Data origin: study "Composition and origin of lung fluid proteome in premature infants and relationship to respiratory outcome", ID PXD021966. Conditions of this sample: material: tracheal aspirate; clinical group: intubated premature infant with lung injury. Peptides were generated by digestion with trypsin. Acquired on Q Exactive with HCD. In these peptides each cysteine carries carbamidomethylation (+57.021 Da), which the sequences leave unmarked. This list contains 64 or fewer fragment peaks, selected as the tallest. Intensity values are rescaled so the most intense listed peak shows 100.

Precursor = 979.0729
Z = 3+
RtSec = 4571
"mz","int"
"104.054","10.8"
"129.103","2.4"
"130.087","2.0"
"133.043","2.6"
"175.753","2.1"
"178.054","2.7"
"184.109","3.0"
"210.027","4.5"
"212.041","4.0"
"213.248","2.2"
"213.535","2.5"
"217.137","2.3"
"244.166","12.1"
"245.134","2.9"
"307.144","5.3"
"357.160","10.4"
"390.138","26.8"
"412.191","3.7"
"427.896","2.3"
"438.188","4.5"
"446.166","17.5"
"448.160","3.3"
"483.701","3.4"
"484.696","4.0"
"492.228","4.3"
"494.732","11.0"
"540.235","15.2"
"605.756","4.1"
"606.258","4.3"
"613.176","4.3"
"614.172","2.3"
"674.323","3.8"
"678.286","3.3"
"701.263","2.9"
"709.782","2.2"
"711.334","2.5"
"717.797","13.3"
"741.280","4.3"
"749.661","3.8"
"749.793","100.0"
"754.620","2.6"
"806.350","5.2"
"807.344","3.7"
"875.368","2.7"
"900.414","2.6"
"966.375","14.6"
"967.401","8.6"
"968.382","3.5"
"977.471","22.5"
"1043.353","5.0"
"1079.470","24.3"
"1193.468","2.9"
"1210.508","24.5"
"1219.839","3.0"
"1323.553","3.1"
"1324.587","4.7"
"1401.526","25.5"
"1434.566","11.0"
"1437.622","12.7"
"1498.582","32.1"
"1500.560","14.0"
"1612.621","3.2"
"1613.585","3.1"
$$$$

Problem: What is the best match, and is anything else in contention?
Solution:
1) CPVTYGQCLMLNPPNFCEM(ox)DGQCK (confident, 98%)

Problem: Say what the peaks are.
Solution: M immonium at 104.054 | y_1-H2O at 129.103 | y_1-NH3 at 130.087 | a_1 at 133.043 | internal LM-CO at 217.137 | internal LM at 245.134 | y_2 at 307.144 | b_3 at 357.160 | y_4 at 492.228 | b_6 at 678.286 | y_11^2 at 701.263 | y_12-CH4SO^2 at 717.797 | y_12-NH3^2 at 741.280 | y_12^2 at 749.793 | b_7 at 806.350 | b_8 at 966.375 | y_8 at 1043.353 | b_9 at 1079.470 | b_10-NH3 at 1193.468 | b_10 at 1210.508 | y_11 at 1401.526 | b_12 at 1437.622 | y_12 at 1498.582 | y_13 at 1612.621

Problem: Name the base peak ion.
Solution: m/z 749.793 is labelled y_12^2, which refers to the last 12 residues (PPNFCEMDGQCK), charge 2+.

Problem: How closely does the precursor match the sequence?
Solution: Error +1.1 ppm vs. calculated m/z 979.0719.